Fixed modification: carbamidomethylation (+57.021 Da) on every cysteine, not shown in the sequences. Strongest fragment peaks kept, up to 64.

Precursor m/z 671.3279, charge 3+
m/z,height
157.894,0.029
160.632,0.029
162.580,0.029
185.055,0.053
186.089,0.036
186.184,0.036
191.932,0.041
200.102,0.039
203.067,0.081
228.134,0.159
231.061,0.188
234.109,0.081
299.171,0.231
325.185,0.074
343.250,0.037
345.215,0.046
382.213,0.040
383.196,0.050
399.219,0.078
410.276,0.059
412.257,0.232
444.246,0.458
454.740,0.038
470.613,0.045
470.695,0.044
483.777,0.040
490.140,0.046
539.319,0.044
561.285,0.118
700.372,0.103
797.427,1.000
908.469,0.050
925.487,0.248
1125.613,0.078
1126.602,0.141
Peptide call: DDSDGVQAVTVQPGGEGRPK
Probability correct: 90%
Also possible: none close
Modified residues: none
Chemical formula: C82H134N26O33
Monoisotopic mass: 2010.9607 Da
Precursor error: +0.6 ppm
Cleavages seen: 6 of 19
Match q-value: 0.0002
Order not fixed by the main ion series: S3-G5, V6-V9, T10-V11, G14-K20
Peak assignments:
| m/z | ion |
|---|---|
| 797.427 | y8 |
| 925.487 | y9 |
| 299.171 | VQA internal |
| 231.061 | b2 |
| 228.134 | VQ internal |
| 700.372 | y7 |
| 203.067 | a2 |
| 1125.613 | y11 |
| 399.219 | y8++ |
| 325.185 | VQP internal |
| 908.469 | y9-NH3 |
| 490.140 | b5 |
| 200.102 | QA internal |
| 454.740 | y9-NH3++ |

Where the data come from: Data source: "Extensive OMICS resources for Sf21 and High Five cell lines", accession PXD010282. Organisms in this study: Spodoptera frugiperda and Trichoplusia ni. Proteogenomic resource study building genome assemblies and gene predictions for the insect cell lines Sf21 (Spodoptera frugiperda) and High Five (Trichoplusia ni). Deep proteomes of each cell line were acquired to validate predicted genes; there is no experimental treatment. The sample: strain: High Five; material: cells; extract: tryptic peptides, high pH reversed-phase prefractionated; method: MaxQuant Andromeda peak list, HCD FTMS. Proteins were digested with trypsin. Multiply charged fragments may be listed at their singly charged m/z, since the data were charge-deconvoluted.